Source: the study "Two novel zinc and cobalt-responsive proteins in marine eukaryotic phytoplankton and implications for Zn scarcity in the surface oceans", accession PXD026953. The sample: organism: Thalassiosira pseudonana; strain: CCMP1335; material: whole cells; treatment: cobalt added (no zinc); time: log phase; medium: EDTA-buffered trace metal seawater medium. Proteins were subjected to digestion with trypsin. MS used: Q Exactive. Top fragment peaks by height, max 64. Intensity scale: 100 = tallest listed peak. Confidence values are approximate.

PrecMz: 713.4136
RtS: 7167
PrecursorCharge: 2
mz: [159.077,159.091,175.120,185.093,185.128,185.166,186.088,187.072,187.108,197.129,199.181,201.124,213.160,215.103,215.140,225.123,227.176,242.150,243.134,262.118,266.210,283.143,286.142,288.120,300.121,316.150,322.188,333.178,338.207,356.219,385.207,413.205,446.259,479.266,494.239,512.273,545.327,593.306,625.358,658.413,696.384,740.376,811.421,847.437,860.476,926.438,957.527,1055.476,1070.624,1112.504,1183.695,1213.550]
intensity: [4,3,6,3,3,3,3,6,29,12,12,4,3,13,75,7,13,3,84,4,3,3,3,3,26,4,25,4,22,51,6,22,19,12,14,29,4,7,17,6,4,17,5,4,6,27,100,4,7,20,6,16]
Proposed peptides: {"EILLPSDIVIADK": "confident, 99%"}
Mods: none; Elemental formula: C65H112N14O21; Bond coverage: 8 of 12; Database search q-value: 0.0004; Source protein: Phosphoglycerate kinase (THAPS_270304, B5YN92); Residues: 303-315
Peak annotations:
int. AD-CO 159.077
int. PS 185.093
int. IA 185.128
int. IV-CO 185.166
int. AD 187.072
int. IL-CO 199.181
int. IV 213.160
a2 215.140
b2-H2O 225.123
int. IL 227.176
b2 243.134
int. PSD 300.121
y3-NH3 316.150
y3 333.178
b3-H2O 338.207
b3 356.219
int. LPSD 413.205
y4 446.259
y9²⁺ 479.266
int. PSDIV 512.273
y5 545.327
int. PSDIVI 625.358
y6 658.413
y8 860.476
y9 957.527
y10 1070.624
y11 1183.695
Probably mixed in: DVTGEGEFVGDFR [z=2] - y1 175.120, b2 215.103, y2 322.188, y4 494.239, y5 593.306, y6 740.376, y8 926.438, y9 1055.476, y10 1112.504, y11 1213.550